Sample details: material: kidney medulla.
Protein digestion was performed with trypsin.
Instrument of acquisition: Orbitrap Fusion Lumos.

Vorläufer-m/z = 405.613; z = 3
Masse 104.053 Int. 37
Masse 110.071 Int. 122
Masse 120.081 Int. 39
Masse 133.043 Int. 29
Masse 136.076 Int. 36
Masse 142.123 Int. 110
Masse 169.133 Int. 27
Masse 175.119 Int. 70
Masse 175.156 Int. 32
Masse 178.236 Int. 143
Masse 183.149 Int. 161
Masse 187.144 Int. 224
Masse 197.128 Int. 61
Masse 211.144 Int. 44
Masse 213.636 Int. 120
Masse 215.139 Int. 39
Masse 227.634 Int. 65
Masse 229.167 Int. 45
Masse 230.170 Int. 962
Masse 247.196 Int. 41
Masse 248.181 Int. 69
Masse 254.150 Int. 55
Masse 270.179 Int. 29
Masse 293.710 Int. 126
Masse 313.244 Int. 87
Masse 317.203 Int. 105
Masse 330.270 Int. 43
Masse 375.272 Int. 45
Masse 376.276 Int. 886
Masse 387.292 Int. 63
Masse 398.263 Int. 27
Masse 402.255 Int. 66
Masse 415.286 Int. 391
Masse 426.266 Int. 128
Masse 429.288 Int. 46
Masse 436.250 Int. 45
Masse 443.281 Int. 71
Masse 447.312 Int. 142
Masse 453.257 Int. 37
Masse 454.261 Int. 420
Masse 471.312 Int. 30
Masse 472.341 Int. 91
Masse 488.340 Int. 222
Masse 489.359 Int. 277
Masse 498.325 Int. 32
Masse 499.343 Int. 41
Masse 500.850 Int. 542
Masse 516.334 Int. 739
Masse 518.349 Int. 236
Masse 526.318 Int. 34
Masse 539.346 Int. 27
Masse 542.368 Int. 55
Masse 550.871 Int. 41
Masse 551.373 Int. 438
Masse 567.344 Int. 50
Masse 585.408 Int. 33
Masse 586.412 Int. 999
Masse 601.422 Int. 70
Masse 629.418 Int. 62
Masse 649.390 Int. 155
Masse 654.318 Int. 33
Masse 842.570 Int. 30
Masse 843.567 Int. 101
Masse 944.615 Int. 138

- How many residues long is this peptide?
  Length: 7 residues.

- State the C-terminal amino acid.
  K, that is, lysine.

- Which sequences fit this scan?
  1. ITGK[TMT6plex]PIK[TMT6plex] | very high, 99%

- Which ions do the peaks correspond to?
  187.14 (a2+), 197.13 (b2-H2O+), 215.14 (b2+), 230.17 (cleaved tag), 254.15 (b3-H2O+), 293.71 (y3++), 376.28 (y1+), 472.34 (y4++), 489.36 (y2+), 498.33 (int TGK[TMT6plex]-H2O), 500.85 (y5++), 516.33 (int TGK[TMT6plex]), 542.37 (y6-H2O++), 551.37 (y6++), 586.41 (y3+), 601.42 (a4+), 629.42 (b4+)

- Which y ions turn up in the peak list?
  y1, y2, y3, y4, y5 and y6.

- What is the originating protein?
  Pigment epithelium-derived factor (SERPINF1, Q95121, Bos taurus), residues 344 to 350.

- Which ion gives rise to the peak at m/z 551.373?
  The signal at m/z 551.373 is annotated y6++: the last 6 residues (TGKPIK), charge 2+.